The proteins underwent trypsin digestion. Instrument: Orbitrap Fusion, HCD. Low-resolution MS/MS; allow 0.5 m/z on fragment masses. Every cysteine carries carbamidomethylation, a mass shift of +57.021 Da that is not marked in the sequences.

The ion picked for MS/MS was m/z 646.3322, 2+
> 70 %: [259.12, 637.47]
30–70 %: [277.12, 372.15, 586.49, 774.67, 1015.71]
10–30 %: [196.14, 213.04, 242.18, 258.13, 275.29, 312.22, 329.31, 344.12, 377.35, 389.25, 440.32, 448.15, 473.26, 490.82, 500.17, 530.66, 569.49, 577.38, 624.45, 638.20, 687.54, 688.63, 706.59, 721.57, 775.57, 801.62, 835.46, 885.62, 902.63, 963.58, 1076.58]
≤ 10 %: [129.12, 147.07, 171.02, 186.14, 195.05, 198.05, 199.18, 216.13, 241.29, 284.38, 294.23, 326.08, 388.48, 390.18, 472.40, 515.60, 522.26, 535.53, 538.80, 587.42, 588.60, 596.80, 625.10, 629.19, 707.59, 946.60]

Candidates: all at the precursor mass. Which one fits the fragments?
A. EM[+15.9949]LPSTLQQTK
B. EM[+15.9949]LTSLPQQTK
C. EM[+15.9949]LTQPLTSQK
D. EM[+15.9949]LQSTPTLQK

D.

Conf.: 99%
Peak identities:
m/z 147.07: y1
m/z 259.12: b2-18
m/z 275.29: y2
m/z 277.12: b2
m/z 372.15: b3-18
m/z 388.48: y3
m/z 472.40: y4-17
m/z 569.49: y5-17
m/z 586.49: y5
m/z 637.47: prec-18(2+)
m/z 687.54: y6
m/z 688.63: y6 isotope
m/z 706.59: b6
m/z 707.59: b6 isotope
m/z 774.67: y7
m/z 775.57: y7 isotope
m/z 885.62: y8-17
m/z 902.63: y8
m/z 1015.71: y9